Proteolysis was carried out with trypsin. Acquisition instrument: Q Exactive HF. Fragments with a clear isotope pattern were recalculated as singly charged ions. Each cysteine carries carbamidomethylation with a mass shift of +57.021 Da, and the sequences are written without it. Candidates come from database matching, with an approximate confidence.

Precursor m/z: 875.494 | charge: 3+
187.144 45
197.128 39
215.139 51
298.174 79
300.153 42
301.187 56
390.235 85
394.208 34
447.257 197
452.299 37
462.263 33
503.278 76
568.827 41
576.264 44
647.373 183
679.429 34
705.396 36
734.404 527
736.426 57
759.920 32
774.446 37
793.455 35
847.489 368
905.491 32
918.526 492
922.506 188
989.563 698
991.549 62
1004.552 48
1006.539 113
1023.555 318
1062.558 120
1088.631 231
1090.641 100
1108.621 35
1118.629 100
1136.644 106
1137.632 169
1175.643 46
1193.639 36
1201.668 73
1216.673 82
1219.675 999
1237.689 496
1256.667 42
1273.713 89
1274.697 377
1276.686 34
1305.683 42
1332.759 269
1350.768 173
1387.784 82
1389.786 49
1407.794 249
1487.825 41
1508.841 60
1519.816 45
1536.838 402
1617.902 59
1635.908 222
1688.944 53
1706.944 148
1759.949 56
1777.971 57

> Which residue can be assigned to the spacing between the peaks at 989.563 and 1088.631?
It works out to 99.068, which fits valine (V) (residue mass 99.068).

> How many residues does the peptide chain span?
27 amino acid residues.

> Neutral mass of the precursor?
2623.460 Da, which is the difference m/z − 1.00728 multiplied by 3.

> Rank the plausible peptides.
RPVVNLGGETLTIGQ[+0.9840]VAAISTVGGSVK
ID confidence: high, 99%
Also possible: none found

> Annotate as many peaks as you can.
y4	390.235
y5	447.257
y7	647.373
y8	734.404
y9	847.489
y10	918.526
y11	989.563
y12	1088.631
y14	1274.697
y15	1387.784
b4	452.299
b6	679.429
b9	922.506
b10	1023.555
b11	1136.644
b11^2+	568.827
b12	1237.689
b13	1350.768
b14	1407.794
b15	1536.838
b16	1635.908
b17	1706.944
b18	1777.971
b9-17	905.491
b10-17	1006.539
b10-18^2+	503.278
b11-18	1118.629
b12-18	1219.675
b13-18	1332.759
b14-18	1389.786
b15-17	1519.816
b15-18^2+	759.920
b16-18	1617.902
b17-18	1688.944
b24-18^2+	1137.632
a15	1508.841
int TL-28	187.144
int PV	197.128
int TL	215.139
int IGQ[+0.9840]	300.153

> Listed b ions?
b4, b6, b9, b10, b11, b12, b13, b14, b15, b16, b17 and b18.

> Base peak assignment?
At m/z 1219.675: b12-18, corresponding to the first 12 residues (RPVVNLGGETLT), charge 1+ after loss of water.

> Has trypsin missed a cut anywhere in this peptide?
The peptide contains none.

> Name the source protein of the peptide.
Phenylalanine ammonia-lyase 2 (PAL2, P45724), residues 54 to 80 (shared; other genes: 1).